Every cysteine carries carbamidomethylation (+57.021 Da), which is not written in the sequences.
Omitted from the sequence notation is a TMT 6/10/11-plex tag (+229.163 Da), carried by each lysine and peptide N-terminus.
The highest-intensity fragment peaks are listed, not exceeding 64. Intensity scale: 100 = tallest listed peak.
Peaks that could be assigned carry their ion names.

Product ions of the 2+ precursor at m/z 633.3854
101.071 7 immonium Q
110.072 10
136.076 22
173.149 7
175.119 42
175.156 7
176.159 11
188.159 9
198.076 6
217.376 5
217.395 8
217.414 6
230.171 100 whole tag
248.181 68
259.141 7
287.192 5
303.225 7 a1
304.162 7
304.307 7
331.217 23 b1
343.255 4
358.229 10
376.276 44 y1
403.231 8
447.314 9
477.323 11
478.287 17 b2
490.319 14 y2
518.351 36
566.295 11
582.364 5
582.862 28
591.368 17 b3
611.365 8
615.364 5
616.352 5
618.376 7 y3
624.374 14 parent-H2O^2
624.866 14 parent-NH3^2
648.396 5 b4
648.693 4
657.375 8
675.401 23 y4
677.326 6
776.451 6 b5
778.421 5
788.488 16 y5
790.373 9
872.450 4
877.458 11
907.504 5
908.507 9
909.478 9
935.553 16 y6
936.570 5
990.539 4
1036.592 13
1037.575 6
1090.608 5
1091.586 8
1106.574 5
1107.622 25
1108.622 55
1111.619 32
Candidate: TFLGQNK - almost certain
Mods: only the fixed ones | Molecular formula: C52[13C]8H98N12[15N]2O15 | Calculated monoisotopic mass: 1264.7545 Da | Precursor mass error: +1.4 ppm | Backbone bonds with an ion: 6 of 6 | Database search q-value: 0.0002 | Observed mass: 1264.756 Da | Order not fixed by the main ion series: none

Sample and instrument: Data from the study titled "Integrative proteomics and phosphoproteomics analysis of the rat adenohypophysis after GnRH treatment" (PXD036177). Sample organism: Rattus norvegicus. Sample details: material: adenohypophysis; multiplexed conditions: negative control and GnRH (gonadorelin) treated. Proteins were cut into peptides with trypsin. Recorded with HCD fragmentation (instrument: Q Exactive HF).